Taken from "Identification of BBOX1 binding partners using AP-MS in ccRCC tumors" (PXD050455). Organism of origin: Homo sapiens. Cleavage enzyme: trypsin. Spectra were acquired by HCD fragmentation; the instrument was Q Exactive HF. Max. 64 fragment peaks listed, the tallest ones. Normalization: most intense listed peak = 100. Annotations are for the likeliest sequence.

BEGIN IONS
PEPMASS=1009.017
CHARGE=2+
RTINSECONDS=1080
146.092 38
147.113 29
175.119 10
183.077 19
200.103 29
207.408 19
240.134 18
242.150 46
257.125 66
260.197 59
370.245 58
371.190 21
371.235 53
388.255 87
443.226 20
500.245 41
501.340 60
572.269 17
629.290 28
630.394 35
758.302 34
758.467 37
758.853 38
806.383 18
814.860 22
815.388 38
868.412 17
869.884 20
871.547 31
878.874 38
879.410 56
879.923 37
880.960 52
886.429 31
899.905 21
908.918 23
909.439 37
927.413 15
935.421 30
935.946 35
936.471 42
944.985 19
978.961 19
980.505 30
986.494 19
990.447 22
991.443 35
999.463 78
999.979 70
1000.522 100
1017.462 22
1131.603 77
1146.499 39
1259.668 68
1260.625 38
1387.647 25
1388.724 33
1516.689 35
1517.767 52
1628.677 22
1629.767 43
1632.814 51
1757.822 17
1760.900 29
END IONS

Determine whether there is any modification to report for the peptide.
Yes, the peptide is modified: carbamidomethylation on the N-terminus.

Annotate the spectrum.
mz,ion
147.113,y1
242.150,internal-IQ
257.125,b2
260.197,y2
370.245,y3-H2O
371.190,internal-EIQ
371.235,y3-NH3
388.255,y3
500.245,b4
501.340,y4
629.290,b5
630.394,y5
758.853,b12++
806.383,b13-H2O++
815.388,b13++
868.412,b7-H2O
879.410,b14++
880.960,y14++
886.429,b7
935.946,b15++
936.471,y15-NH3++
944.985,y15++
999.463,b8-H2O
1000.522,prec-NH3++
1017.462,b8
1131.603,y9
1146.499,b9
1387.647,b11
1388.724,y11
1516.689,b12
1517.767,y12
1629.767,b13
1632.814,y13
1757.822,b14
1760.900,y14

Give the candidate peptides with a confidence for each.
* (cam)-AQKDEEKMEIQEIQLK (prob. 90%)

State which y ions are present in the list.
y1, y2, y3, y4, y5, y9, y11, y12, y13, y14 and y15.

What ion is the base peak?
m/z 1000.522 represents prec-NH3++, namely the whole peptide after loss of ammonia.